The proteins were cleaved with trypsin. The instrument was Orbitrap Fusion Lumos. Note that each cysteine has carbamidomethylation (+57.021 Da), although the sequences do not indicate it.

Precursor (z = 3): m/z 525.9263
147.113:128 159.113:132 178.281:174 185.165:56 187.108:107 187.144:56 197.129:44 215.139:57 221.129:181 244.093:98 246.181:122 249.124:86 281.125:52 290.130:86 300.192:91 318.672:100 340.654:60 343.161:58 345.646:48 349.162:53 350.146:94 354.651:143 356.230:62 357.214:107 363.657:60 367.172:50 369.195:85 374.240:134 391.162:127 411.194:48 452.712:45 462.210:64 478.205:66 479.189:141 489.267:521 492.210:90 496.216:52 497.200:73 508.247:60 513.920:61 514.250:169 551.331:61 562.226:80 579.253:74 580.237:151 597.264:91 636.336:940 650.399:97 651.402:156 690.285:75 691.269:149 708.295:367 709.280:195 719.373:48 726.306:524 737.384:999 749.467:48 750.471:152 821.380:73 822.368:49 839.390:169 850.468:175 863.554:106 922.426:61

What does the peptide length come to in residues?
Residues: 13.

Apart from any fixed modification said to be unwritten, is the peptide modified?
None to report.

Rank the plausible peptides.
QTHETELTFDQVK
Certainty: 99%

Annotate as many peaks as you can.
147.11 [y1], 187.14 [internal-LT-CO], 197.13 [internal-LT-H2O], 215.14 [internal-LT], 221.13 [internal-TF-CO], 244.09 [internal-DQ], 246.18 [y2], 249.12 [internal-TF], 290.13 [b5-H2O++], 318.67 [y5++], 343.16 [internal-DQV], 349.16 [b3-H2O], 350.15 [b3-NH3], 354.65 [b6-H2O++], 356.23 [y3-H2O], 357.21 [y3-NH3], 363.66 [b6++], 367.17 [b3], 369.20 [y6++], 374.24 [y3], 391.16 [internal-FDQ], 411.19 [b7-H2O++], 462.21 [b8-NH3++], 478.21 [b4-H2O], 479.19 [b4-NH3], 489.27 [y4], 492.21 [internal-TFDQ], 496.22 [b4], 497.20 [internal-HETE], 579.25 [b5-H2O], 580.24 [b5-NH3], 597.26 [b5], 636.34 [y5], 708.30 [b6-H2O], 709.28 [b6-NH3], 719.37 [y6-H2O], 726.31 [b6], 737.38 [y6], 821.38 [b7-H2O], 822.37 [b7-NH3], 839.39 [b7], 850.47 [y7], 922.43 [b8-H2O]

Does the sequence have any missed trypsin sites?
No.

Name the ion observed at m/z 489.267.
The ion y4 gives the peak at m/z 489.267; it corresponds to the last 4 residues (DQVK), charge 1+.

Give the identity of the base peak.
The ion y6 gives the peak at m/z 737.384; it corresponds to the last 6 residues (TFDQVK), charge 1+.